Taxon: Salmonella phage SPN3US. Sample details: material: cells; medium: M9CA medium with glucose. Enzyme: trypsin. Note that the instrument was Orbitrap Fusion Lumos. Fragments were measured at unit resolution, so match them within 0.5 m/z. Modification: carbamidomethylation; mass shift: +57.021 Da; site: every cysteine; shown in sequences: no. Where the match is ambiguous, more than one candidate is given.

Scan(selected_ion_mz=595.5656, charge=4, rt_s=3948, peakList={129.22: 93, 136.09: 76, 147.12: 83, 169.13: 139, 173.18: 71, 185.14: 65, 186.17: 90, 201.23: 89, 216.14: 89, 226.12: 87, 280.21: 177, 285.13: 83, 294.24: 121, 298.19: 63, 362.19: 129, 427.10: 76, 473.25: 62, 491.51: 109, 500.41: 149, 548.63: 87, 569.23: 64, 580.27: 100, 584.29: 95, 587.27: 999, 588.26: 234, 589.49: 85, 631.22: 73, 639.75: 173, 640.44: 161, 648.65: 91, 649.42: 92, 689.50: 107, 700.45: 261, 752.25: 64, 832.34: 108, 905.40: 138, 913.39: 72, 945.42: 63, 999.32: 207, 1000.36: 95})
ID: SQTVHFQGNPVTVANVIPQAGSK
P(correct): 90%
Modified residues: none | Chemical formula: C104H167N31O33 | Mass error: -0.4 ppm | Backbone bonds with an ion: 8 of 22 | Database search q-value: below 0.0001 | Observed mass: 2378.233 Da
Fragment assignments: y1 at 147.12; b2 at 216.14; y6^2+ at 294.24; y4 at 362.19; y5-NH3 at 473.25; b9^2+ at 500.41; y6-H2O at 569.23; y12-NH3^2+ or y12-H2O^2+ at 584.29; y6 at 587.27; y6 isotope at 588.26; b13-H2O^2+ at 689.50; y7 at 700.45; y9 at 913.39; b18^2+ at 945.42